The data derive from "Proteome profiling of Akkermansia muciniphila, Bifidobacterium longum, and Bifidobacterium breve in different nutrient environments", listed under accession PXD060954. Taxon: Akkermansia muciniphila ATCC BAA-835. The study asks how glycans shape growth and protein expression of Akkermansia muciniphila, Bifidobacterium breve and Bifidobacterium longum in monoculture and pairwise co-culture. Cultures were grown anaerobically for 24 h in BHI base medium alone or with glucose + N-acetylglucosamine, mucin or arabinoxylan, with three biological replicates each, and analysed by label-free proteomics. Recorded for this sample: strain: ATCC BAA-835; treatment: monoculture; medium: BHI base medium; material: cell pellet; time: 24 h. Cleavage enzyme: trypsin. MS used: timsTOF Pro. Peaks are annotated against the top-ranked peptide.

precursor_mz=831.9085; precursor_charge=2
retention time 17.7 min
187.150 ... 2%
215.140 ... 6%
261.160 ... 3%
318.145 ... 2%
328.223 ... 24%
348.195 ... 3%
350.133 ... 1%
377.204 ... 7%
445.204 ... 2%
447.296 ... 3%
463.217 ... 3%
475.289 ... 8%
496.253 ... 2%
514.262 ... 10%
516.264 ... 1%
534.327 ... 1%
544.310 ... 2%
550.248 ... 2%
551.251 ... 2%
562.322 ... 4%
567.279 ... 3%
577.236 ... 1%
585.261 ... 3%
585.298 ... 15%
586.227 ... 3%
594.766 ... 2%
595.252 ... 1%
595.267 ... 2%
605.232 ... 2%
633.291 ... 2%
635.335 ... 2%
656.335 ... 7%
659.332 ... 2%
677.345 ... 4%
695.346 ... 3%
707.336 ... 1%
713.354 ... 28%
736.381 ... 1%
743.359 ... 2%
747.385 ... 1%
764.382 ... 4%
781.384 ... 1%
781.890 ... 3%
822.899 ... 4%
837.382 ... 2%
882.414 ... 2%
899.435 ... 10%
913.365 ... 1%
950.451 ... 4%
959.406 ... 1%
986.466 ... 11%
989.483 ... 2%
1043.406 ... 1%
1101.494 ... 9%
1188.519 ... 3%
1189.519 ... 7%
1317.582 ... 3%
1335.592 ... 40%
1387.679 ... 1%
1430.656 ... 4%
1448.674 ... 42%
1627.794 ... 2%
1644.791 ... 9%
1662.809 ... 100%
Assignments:
| m/z | ion |
|---|---|
| 215.140 | b_2+ |
| 261.160 | internal IF |
| 328.223 | b_3+ |
| 350.133 | internal FSD |
| 377.204 | y_3+ |
| 447.296 | a_4+ |
| 463.217 | internal IFSD |
| 475.289 | b_4+ |
| 496.253 | y_4-H2O+ |
| 514.262 | y_4+ |
| 534.327 | a_5+ |
| 544.310 | b_5-H2O+ |
| 551.251 | y_10++ |
| 562.322 | b_5+ |
| 585.298 | y_5+ |
| 594.766 | y_11++ |
| 595.267 | y_11++ iso1 |
| 656.335 | y_6+ |
| 659.332 | b_6-H2O+ |
| 677.345 | b_6+ |
| 695.346 | y_7-H2O+ |
| 713.354 | y_7+ |
| 736.381 | a_7+ |
| 764.382 | b_7+ |
| 781.384 | y_14++ |
| 822.899 | precursor-H2O++ |
| 882.414 | y_8-NH3+ |
| 899.435 | y_8+ |
| 950.451 | b_8+ |
| 986.466 | y_9+ |
| 1101.494 | y_10+ |
| 1188.519 | y_11+ |
| 1317.582 | y_12-H2O+ |
| 1335.592 | y_12+ |
| 1430.656 | y_13-H2O+ |
| 1448.674 | y_13+ |
| 1662.809 | precursor+ |
Hits:
* TLIFSDSWGAAHTEK, probability 0.99
Chemical formula: C75H111N19O24
Calculated mass: 1661.8049 Da
Error: -1.5 ppm
Explained intensity: 86%
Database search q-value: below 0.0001
Source protein: Peptidase C39-like domain-containing protein (Amuc_0690, B2UPZ2)
Location: 391-405
Protein's organism: Akkermansia muciniphila
Neutral mass: 1661.802 Da
Residues the ladder does not order: T13-K15